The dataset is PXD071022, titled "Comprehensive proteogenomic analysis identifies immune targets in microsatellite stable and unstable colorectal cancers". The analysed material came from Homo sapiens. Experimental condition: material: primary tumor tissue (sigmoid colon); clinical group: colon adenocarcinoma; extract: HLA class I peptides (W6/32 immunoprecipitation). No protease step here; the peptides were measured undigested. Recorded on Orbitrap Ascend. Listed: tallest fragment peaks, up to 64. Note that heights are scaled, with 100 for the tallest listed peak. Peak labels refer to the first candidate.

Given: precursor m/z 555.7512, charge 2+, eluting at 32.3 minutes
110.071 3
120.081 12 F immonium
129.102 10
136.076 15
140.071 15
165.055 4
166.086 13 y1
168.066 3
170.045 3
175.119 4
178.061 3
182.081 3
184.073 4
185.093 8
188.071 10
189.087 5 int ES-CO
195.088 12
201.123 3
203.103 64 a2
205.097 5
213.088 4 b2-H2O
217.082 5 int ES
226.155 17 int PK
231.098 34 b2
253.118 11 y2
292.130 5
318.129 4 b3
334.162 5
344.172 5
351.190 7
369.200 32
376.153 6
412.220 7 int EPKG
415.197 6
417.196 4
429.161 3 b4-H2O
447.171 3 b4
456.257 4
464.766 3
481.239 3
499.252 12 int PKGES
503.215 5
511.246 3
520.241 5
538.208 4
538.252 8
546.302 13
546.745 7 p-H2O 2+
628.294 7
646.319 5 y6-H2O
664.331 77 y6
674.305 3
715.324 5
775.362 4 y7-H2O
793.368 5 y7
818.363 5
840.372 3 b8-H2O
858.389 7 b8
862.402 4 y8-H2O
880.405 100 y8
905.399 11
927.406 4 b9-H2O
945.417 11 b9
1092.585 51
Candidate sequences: {"TESEPKGESF": "99%"}
Molecular formula: C47H71N11O20; Calculated mass: 1109.4877 Da; Share of listed intensity explained: 58%; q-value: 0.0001; Source protein: Zinc finger and BTB domain-containing protein 20 (ZBTB20, Q9HC78); Residues: 366-375; Species: Homo sapiens; Precursor neutral mass: 1109.488 Da; Order taken from the database: T1-E2, P5-E8